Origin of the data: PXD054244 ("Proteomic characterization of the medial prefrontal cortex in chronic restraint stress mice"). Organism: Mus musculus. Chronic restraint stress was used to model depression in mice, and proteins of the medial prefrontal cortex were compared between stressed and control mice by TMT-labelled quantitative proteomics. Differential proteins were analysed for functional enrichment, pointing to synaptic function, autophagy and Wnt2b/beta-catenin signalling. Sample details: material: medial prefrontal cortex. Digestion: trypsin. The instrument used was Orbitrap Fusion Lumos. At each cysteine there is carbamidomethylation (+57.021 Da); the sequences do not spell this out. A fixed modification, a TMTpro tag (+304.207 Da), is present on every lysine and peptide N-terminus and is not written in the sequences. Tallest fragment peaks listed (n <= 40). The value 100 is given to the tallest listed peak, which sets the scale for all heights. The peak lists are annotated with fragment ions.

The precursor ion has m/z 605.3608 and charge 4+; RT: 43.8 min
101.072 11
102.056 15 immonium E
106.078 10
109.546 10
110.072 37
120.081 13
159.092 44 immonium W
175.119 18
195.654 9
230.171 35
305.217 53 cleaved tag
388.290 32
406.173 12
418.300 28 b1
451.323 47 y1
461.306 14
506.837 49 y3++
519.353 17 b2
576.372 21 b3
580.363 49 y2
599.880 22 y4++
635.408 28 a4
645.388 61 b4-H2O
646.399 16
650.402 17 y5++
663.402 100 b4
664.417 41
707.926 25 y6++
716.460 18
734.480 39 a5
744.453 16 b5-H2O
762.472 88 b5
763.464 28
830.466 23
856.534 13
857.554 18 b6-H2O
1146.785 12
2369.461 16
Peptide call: LTGSVLEDTWKEK
Confidence: firm, 99%
Mods: only the fixed ones | Monoisotopic mass: 2417.3988 Da | Precursor error: +6.3 ppm | Backbone bonds with an ion: 11 of 12 | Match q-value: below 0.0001 | Protein's organism: Mus musculus | Stretches of unproven order: L6-E7